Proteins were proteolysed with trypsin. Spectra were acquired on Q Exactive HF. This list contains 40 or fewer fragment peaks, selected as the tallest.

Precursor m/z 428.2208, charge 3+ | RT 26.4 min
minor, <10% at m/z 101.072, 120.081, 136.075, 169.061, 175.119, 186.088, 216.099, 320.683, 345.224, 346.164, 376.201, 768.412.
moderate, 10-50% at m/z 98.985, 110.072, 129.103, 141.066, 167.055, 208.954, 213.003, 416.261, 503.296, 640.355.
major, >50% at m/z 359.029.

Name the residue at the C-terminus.
Arginine (R)

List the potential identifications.
ANTDIQHSALGR
Assignment confidence: 99%

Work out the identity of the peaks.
[(175.119, "y1"), (345.224, "y3"), (416.261, "y4"), (503.296, "y5"), (640.355, "y6"), (320.683, "y6(2+)"), (768.412, "y7"), (186.088, "b2"), (376.201, "y7-NH3(2+)"), (169.061, "b2-NH3"), (216.099, "int NT"), (101.072, "immonium Q"), (110.072, "immonium H")]